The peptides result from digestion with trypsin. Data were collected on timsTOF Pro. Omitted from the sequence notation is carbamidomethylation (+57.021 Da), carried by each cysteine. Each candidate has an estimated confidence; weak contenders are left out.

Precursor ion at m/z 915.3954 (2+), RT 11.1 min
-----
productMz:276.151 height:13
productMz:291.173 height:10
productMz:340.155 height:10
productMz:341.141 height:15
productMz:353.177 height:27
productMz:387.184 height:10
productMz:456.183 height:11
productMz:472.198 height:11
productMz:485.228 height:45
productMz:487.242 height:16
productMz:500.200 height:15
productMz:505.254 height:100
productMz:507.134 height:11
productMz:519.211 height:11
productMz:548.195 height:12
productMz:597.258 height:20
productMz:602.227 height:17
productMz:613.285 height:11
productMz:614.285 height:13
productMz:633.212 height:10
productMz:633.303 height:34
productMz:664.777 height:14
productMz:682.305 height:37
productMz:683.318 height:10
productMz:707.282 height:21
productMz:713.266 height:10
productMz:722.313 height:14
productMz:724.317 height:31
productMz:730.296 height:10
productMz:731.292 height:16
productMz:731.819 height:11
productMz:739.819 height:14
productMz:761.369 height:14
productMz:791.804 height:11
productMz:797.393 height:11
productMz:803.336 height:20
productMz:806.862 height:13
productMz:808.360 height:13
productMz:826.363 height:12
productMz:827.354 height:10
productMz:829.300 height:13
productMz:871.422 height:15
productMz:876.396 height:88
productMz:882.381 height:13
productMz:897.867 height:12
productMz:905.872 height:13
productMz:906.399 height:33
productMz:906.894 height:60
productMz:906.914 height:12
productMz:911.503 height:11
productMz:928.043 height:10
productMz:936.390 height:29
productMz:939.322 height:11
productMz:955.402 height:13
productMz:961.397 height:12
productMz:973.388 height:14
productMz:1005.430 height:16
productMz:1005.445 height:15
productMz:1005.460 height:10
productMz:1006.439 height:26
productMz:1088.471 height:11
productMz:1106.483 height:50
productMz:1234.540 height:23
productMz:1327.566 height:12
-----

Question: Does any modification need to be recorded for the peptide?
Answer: Yes, this peptide has cyclisation to pyroglutamate on the N-terminus.

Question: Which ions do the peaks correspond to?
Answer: 276.151 (y2); 353.177 (b3); 387.184 (y3-17); 485.228 (internal IQDQ); 487.242 (y4-18); 500.200 (internal QDQQ); 505.254 (y4); 724.317 (b6); 761.369 (y6); 803.336 (y13^2); 876.396 (y7); 906.399 (prec-18^2); 906.894 (prec-17^2); 936.390 (b8-18); 1005.445 (y8); 1088.471 (y9-18); 1106.483 (y9); 1234.540 (y10)

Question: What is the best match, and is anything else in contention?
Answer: (pyro)-QIQDQQTEDQQTQEK
Confidence in the match: 0.99

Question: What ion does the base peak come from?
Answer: The peak at m/z 505.254 is assigned to y4, which represents the last 4 residues (TQEK), charge 1+.

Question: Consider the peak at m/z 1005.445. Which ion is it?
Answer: You are looking at y8 at m/z 1005.445, which corresponds to the last 8 residues (EDQQTQEK), charge 1+.

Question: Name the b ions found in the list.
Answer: b3 and b6.

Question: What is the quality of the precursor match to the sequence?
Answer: The expected m/z is 915.4110, making the error -17.1 ppm.